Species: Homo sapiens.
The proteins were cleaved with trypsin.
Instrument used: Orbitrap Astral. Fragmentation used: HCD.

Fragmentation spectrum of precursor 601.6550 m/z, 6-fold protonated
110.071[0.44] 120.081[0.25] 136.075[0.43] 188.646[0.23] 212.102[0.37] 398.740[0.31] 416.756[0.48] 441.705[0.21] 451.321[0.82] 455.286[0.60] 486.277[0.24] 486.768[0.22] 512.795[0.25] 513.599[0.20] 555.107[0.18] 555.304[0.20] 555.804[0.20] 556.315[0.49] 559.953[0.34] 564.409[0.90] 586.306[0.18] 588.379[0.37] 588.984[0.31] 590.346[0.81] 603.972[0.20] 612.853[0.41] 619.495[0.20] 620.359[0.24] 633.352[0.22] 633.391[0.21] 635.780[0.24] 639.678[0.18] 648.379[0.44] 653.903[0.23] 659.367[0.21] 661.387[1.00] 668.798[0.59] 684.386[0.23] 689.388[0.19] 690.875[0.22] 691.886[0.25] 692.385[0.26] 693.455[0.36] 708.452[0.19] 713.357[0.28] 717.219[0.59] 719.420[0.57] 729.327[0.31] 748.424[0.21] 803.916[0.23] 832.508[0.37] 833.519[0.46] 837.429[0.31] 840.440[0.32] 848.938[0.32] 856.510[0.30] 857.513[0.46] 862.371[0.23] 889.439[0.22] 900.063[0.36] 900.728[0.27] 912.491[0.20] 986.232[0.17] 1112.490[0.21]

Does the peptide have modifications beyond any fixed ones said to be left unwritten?
Yes, it bears a TMTpro tag on the N-terminus and a TMTpro tag on K29.

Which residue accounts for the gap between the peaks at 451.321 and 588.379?
That is a gap of 137.058, so it matches histidine (H) (residue mass 137.059).

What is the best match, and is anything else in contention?
(+304.21)-VADALTNAVAHVDDMPNALSALSDLHAHK(+304.21)
How sure: 99%

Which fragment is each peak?
451.321 -> y1; 588.379 -> y2; 398.740 -> y4++; 455.286 -> y5++; 512.795 -> y6++; 556.315 -> y7++; 612.853 -> y8++; 648.379 -> y9++; 691.886 -> y10++; 748.424 -> y11++; 590.346 -> b3; 661.387 -> b4; 684.386 -> b11++; 848.938 -> b14++; 857.513 -> b6-H2O; 840.440 -> b14-NH3++; 633.391 -> a4; 110.071 -> immonium H; 692.385 -> y10++ iso1

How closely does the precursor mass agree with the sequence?
The m/z calculates to 601.6567, so the error is -2.8 ppm.

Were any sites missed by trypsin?
Zero.